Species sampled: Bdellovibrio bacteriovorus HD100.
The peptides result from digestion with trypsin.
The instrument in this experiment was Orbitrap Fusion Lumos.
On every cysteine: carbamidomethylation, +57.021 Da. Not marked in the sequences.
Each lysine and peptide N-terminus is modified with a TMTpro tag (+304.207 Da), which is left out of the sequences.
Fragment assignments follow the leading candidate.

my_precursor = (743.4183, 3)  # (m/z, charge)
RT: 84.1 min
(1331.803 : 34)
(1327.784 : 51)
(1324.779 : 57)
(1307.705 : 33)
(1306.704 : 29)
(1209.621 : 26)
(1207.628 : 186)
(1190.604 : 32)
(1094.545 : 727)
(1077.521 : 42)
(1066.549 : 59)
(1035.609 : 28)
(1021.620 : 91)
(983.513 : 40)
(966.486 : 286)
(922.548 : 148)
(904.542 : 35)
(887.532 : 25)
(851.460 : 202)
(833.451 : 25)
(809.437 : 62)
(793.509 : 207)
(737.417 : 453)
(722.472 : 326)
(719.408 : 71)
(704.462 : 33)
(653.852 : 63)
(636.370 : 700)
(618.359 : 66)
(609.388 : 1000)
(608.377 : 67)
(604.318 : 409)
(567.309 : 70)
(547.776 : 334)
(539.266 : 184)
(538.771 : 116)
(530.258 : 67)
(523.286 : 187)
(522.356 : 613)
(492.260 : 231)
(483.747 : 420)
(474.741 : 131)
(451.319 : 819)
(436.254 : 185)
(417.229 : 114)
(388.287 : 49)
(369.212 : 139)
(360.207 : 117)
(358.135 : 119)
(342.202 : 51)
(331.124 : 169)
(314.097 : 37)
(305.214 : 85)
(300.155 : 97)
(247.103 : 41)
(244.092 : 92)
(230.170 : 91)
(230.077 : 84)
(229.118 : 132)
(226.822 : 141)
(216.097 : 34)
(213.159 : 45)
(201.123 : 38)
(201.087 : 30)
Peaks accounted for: 451.319 y1 +K; 522.356 y2 +A; 609.388 y3 +S; 722.472 y4 +L; 793.509 y5 +A; 922.548 y6 +E; 1021.620 y7 +V; 436.254 b1 +M; 523.286 b2 +S; 636.370 b3 +L; 737.417 b4 +T; 851.460 b5 +N; 966.486 b6 +D; 1094.545 b7 +Q; 1207.628 b8 +I; 1306.704 b9 +V; 704.462 y4-18; 904.542 y6-18; 618.359 b3-18; 719.408 b4-18; 833.451 b5-18; 1077.521 b7-17; 1190.604 b8-17; 608.377 a3; 1066.549 a7; 201.087 internal EA; 201.123 internal SL; 213.159 internal IV; 216.097 internal TN; 229.118 internal VE; 230.077 internal ND; 244.092 internal DQ; 300.155 internal VEA; 331.124 internal TND; 342.202 internal IVE; 358.135 internal NDQ; 305.214 intact tag; 1307.705 b9+i
Suggested sequence: MSLTNDQIVEALSAK [confident]
Mods: only the fixed ones | Formula: C84[13C]14H168N20[15N]4O31S | Theoretical neutral mass: 2227.2379 Da | Precursor error: -2.2 ppm | Intensity explained: 71% | Bonds covered: 14 of 14 | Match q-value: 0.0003 | Protein match: Large ribosomal subunit protein bL12 (rplL, Q6MJ06)